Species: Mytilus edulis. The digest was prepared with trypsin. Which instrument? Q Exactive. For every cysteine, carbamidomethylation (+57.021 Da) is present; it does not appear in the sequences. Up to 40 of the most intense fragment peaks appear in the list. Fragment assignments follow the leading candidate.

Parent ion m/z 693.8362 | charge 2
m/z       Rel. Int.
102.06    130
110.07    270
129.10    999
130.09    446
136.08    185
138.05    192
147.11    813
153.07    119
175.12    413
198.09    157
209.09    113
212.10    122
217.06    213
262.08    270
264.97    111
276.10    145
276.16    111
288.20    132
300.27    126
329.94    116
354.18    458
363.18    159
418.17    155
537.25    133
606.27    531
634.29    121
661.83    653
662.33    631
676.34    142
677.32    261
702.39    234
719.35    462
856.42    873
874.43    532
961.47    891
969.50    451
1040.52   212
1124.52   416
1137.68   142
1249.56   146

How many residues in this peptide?
Residues: 13.

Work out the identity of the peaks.
y1 +K: 147.11
y2 +E: 276.16
y3 +S: 363.18
y5 +NE: 606.27
y6 +L: 719.35
y7 +H: 856.42
y8 +L: 969.50
y9 +A: 1040.52
b3 +AGM(ox): 276.10
b5 +AA: 418.17
y1-H2O: 129.10
y1-NH3: 130.09
b3-CH4SO: 212.10
b5-CH4SO: 354.18
prec-CH4SO^2: 661.83
imm. E: 102.06
imm. H: 110.07

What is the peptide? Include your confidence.
AGM(ox)AALHLNESEK, firm, 99%